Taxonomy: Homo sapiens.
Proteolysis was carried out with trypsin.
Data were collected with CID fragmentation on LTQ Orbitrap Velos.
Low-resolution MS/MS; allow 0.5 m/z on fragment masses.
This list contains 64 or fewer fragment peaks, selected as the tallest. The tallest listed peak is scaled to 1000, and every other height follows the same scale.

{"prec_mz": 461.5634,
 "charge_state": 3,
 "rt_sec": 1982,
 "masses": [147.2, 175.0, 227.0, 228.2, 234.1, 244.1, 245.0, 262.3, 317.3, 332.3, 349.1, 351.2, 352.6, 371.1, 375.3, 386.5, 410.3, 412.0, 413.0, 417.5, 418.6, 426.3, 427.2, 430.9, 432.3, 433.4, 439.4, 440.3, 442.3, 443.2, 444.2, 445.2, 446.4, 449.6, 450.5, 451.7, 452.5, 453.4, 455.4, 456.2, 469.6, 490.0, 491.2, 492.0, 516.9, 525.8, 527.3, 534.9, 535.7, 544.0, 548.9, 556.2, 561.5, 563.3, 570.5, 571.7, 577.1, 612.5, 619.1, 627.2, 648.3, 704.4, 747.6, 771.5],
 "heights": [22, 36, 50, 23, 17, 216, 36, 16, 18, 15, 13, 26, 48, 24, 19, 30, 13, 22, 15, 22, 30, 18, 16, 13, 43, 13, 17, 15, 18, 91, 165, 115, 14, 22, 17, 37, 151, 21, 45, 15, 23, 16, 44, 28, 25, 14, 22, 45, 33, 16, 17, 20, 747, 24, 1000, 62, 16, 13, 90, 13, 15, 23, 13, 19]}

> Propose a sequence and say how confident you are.
1. ASRPSAMTHEAPK [95%]

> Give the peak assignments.
147.2 y1
244.1 y2
443.2 y8 2+
444.2 y4
561.5 b11-H2O 2+
563.3 y5-H2O
570.5 b11 2+
619.1 b12 2+